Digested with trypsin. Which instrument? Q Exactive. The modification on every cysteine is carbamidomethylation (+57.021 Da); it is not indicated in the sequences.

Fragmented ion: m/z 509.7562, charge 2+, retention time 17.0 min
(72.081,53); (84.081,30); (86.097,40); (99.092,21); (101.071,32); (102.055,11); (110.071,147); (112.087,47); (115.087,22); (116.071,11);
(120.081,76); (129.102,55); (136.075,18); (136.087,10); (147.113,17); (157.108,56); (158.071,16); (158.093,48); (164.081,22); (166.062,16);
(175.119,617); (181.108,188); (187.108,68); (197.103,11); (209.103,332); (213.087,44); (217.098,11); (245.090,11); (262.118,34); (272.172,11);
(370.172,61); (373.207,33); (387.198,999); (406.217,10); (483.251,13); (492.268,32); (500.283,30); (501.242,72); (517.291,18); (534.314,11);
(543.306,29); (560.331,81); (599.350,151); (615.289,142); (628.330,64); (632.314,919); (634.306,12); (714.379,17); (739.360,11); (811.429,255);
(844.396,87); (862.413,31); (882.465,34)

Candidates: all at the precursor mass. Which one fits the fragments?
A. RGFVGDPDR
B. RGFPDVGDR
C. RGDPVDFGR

Candidate A, RGFVGDPDR. The b and y ions that match come to 6 for A, 3 for B and 3 for C.

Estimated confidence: 0.99
What each peak is: 72.081 imm(V), 112.087 imm(R-NH3), 120.081 imm(F), 157.108 y1-H2O, 158.093 y1-NH3, 175.119 y1, 197.103 b2-NH3, 213.087 internal DP, 370.172 y3-NH3, 387.198 y3, 501.242 precursor-NH3 2+, 517.291 b5, 615.289 b6-NH3, 632.314 b6, 844.396 b8, 862.413 y8
Further peaks fit a co-eluting peptide: HAPDVPVER/2 at m/z 510.27, with 209.103 b2, 500.283 y4, 599.350 y5, 714.379 y6, 811.429 y7, 882.465 y8